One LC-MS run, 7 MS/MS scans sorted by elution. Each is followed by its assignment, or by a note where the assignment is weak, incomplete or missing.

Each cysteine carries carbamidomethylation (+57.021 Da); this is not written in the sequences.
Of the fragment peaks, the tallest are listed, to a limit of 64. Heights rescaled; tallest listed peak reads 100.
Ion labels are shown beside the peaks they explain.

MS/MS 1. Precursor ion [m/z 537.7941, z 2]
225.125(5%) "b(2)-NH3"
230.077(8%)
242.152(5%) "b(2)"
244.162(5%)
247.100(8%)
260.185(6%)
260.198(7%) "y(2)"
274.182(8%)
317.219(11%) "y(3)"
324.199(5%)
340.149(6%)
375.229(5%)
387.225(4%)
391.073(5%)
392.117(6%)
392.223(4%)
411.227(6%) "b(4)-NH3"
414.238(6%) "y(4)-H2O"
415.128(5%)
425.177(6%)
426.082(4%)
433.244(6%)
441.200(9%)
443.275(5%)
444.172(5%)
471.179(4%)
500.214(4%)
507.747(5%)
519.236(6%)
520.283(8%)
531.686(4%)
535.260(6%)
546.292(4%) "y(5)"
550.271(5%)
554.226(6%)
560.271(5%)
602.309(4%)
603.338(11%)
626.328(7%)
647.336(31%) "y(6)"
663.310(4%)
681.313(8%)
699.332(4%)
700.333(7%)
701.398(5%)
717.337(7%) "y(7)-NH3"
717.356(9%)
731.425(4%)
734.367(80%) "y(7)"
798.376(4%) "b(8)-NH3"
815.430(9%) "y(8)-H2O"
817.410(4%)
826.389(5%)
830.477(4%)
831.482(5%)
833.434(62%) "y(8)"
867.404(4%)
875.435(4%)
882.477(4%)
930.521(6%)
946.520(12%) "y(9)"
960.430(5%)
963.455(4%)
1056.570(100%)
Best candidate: QIVSTNN(+0.98)GLK
Estimated probability: 0.65
Competing matches: QIVSTN(+0.98)NGLK, 0.35
The site of the modification is ambiguous.
Neutral mass: 1073.574 Da

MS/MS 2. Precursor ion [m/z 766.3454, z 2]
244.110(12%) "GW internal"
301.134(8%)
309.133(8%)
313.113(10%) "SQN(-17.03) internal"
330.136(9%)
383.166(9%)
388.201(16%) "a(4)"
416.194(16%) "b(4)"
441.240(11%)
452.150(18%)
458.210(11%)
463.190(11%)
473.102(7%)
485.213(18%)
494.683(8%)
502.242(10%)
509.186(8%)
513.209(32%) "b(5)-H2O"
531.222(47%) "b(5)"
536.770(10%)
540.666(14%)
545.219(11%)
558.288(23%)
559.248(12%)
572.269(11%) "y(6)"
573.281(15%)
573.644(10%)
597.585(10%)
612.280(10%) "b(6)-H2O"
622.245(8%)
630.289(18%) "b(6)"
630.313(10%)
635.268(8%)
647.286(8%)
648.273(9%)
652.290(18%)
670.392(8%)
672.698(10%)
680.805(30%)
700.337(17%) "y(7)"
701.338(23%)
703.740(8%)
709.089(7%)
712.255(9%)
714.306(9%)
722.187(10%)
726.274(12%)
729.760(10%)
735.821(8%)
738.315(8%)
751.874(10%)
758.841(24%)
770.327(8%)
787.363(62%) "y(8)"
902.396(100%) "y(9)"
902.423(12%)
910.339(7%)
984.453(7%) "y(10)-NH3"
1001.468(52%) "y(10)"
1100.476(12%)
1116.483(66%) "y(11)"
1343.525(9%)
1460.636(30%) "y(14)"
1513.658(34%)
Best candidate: ATGWDVDSQN(-17.03)GTAAR
Estimated probability: 0.55
Competing matches: ATGWDVDSQ(-17.03)NGTAAR, 0.15; anything else, 0.30
The site of the modification is ambiguous.
Neutral mass: 1530.676 Da

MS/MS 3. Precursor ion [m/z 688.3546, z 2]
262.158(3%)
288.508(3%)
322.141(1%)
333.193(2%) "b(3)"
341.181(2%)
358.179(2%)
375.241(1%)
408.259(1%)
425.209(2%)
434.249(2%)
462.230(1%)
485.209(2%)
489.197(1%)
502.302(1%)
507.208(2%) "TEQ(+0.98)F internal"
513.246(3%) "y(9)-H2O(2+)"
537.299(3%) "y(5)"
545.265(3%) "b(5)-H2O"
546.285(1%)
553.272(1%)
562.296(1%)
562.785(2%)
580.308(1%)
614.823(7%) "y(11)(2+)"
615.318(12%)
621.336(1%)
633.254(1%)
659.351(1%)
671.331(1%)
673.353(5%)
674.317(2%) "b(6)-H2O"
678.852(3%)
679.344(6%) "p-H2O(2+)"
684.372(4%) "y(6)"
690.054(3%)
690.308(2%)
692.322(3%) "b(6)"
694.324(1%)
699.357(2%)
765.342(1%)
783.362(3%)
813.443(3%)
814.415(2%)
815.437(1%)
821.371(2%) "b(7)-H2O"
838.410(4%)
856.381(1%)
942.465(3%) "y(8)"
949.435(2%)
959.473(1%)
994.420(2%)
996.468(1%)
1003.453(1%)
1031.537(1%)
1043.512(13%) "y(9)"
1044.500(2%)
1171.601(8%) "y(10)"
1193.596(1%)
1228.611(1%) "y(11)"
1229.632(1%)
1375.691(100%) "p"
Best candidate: FGKTEQ(+0.98)FYLGGK
Estimated probability: 0.90
Elemental formula: C65H94N14O19; Neutral mass: 1374.695 Da; Order not shown by the fragments: E5-Q6, Y8-K12

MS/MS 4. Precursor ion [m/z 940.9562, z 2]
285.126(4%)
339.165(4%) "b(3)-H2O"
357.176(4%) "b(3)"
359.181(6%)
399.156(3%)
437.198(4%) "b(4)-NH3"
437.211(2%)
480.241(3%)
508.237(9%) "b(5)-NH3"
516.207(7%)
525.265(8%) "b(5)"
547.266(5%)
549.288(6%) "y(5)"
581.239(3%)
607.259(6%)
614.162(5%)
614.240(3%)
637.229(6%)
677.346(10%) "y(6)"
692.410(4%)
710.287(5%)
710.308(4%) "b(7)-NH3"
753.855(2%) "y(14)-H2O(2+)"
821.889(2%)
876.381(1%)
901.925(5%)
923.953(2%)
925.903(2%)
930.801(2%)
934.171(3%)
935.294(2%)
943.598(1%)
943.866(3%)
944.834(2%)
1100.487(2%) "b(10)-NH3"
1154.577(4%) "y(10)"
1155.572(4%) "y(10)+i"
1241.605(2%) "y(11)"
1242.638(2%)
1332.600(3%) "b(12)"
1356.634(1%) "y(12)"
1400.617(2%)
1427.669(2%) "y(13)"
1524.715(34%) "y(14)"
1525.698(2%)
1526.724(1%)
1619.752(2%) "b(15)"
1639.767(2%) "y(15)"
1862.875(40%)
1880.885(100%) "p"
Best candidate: QLDPAN(+0.98)SYNLSQTSVDK
Estimated probability: 0.90
Elemental formula: C79H125N21O32; Neutral mass: 1879.898 Da; Order not shown by the fragments: Q1-L2, Y8-S11, T13-V15, D16-K17

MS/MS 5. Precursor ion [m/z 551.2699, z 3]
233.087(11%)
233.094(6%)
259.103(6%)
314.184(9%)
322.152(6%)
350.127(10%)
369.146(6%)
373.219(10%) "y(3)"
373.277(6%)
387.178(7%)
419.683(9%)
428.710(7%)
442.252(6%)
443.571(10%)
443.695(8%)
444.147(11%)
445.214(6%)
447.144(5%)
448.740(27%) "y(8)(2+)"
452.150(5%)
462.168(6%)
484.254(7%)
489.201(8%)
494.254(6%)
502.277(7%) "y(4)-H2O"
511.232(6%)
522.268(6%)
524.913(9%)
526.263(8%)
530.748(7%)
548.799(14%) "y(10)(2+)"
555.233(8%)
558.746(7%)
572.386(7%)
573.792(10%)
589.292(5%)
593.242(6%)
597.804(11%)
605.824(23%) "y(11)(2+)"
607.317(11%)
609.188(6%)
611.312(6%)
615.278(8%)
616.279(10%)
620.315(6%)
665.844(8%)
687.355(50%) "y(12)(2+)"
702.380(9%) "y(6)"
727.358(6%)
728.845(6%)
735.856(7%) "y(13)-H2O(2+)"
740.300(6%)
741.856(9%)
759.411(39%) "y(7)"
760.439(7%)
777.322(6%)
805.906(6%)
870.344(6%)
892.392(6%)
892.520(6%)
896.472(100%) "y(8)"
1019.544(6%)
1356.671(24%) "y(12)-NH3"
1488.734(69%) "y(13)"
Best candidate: YDYNSIHGS(-18.01)IFTPR
Estimated probability: 0.60
Competing matches: YDYNSIHGSIFT(-18.01)PR, 0.20; anything else, 0.20
The site of the modification is ambiguous.
Neutral mass: 1650.788 Da

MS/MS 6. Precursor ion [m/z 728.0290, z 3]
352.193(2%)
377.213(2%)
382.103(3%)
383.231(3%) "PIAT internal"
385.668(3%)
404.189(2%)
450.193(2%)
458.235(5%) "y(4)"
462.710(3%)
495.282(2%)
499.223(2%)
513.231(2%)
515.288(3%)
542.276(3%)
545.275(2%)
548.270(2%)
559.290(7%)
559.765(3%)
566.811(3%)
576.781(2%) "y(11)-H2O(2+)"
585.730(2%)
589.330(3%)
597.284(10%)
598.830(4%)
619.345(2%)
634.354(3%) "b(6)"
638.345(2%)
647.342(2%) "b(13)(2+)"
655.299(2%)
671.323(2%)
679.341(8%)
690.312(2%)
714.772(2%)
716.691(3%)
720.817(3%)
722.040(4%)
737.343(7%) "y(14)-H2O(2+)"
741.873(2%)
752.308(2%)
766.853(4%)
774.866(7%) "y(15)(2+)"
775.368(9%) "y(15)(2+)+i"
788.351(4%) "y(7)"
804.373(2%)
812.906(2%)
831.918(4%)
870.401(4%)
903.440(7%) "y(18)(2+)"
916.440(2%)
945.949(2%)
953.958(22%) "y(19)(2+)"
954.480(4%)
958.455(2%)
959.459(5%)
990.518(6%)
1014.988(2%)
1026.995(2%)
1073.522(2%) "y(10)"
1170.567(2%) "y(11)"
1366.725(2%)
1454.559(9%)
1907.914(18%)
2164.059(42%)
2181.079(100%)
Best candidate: FKTSGLGIADPIATNDTPEGR with a sodium ion in place of a proton (+21.982 Da); the site is not settled
Estimated probability: 0.40
Competing matches: anything else, 0.60
Neutral mass: 2181.065 Da

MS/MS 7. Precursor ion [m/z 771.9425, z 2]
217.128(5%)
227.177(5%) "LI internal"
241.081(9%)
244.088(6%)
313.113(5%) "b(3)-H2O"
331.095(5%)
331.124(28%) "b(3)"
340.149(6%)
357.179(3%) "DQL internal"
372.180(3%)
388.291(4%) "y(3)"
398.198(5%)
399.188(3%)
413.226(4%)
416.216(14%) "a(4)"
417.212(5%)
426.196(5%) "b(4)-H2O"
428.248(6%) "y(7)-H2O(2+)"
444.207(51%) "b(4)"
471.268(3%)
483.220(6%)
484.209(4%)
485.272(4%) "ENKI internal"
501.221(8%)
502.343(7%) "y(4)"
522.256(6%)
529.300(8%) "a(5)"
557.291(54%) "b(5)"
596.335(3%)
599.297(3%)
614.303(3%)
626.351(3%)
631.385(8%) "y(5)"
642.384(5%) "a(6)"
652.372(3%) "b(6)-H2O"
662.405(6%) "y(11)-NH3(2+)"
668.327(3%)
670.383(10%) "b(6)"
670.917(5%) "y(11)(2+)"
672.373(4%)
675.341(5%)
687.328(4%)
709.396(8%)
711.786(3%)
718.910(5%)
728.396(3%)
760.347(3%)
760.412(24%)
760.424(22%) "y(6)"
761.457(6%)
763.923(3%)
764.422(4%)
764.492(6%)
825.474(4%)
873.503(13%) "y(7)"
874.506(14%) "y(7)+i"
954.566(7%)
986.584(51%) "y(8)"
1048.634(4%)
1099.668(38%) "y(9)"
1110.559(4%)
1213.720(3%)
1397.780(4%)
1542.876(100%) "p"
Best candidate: SDQLILIEENKIK
Estimated probability: 0.99
Elemental formula: C68H119N17O23; Neutral mass: 1541.870 Da; Cleavage: one end was not made by the enzyme; Order not shown by the fragments: S1-D2, K11-K13

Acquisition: The specimen is from Flavobacterium johnsoniae. Recorded for this sample: medium: CYE medium. Peptides were produced with trypsin as the protease. The spectra were recorded on timsTOF Pro.